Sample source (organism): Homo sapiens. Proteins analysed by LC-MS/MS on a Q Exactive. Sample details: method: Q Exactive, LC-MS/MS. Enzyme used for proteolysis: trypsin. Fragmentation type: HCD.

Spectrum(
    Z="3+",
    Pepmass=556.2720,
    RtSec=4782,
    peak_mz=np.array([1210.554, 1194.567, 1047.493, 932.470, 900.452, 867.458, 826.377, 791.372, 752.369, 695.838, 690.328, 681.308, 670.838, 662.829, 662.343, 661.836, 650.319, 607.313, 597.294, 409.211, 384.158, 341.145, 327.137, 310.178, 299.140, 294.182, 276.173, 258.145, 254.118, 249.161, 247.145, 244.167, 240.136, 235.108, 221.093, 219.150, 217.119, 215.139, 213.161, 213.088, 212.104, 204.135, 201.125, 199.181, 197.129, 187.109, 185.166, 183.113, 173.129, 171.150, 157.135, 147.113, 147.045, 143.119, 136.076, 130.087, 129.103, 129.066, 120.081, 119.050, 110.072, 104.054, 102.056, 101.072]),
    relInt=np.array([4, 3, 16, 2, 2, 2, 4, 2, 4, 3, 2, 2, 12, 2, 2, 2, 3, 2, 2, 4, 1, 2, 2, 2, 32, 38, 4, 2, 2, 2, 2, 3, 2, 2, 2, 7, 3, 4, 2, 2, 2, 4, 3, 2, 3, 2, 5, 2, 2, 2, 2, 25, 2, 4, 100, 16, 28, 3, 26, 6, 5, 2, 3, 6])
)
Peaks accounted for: y1 = 147.113; y2 = 294.182; y3 = 409.211; y12++ = 670.838; y13++ = 752.369; b2 = 327.137; b3 = 384.158; y1-H2O = 129.103; y1-NH3 = 130.087; y2-H2O = 276.173; y12-H2O++ = 661.836; a2 = 299.140; int(GA) = 129.066; int(TV-CO) = 173.129; int(TV-H2O) = 183.113; int(TV) = 201.125; int(YG) = 221.093; immonium Q = 101.072; immonium M = 104.054; immonium F = 120.081; immonium Y = 136.076; y12-H2O++ iso1 = 662.343
Peptide matches: {"YYGAQTVRSTMN[Deamidated]FK": 0.90}
Molecular formula: C74H111N19O23S; Share of listed intensity explained: 71%; Bonds covered: 6 of 13; Precursor neutral mass: 1665.794 Da; Stretches of unproven order: A4-M11